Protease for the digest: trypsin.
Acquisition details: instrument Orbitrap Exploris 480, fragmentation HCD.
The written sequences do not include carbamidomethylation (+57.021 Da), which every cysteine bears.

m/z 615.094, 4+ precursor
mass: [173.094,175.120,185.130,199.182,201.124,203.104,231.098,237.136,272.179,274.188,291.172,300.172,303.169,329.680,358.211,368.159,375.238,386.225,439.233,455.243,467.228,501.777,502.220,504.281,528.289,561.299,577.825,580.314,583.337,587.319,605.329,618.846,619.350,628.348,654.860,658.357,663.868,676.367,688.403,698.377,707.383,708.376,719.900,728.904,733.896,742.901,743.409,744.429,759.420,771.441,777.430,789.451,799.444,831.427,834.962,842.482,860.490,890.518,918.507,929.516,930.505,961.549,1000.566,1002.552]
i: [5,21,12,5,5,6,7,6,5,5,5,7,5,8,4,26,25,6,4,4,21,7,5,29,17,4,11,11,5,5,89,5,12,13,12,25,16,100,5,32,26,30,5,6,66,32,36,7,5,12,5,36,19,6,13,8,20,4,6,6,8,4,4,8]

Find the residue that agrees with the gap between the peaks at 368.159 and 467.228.
Observed difference: 99.069. Matching residue: valine (V). Residue mass: 99.068.

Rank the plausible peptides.
TEHVLQPLHVTASALALATETVR
How sure: 0.99

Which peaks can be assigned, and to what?
y6 = 676.367, y5 = 605.329, b14-H2O²⁺ = 733.896, y7 = 789.451, b14²⁺ 13C = 743.409, b13-H2O²⁺ = 698.377, b14²⁺ = 742.901, b6 = 708.376, y4 = 504.281, b13²⁺ = 707.383, b3 = 368.159, y3 = 375.238, y6-H2O = 658.357, b4 = 467.228, y1 = 175.120, y8 = 860.490, b15²⁺ = 799.444, b9²⁺ = 528.289, b12²⁺ = 663.868, b11²⁺ = 628.348, b16²⁺ = 834.962, internal AL = 185.130, y7-H2O = 771.441, b12-H2O²⁺ = 654.860, b10²⁺ = 577.825, b5 = 580.314, y8-H2O = 842.482, y6-H2O²⁺ = 329.680, b2 = 231.098, internal HV = 237.136, y7-H2O²⁺ = 386.225, a2 = 203.104, b8 = 918.507, y2 = 274.188, internal VT = 201.124, internal TA = 173.094, y5²⁺ = 303.169, y5-H2O = 587.319, y3-NH3 = 358.211, a4 = 439.233, a8 = 890.518

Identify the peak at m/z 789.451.
Ion: y7. m/z: 789.451. Corresponds to the last 7 residues (LATETVR), charge 1+.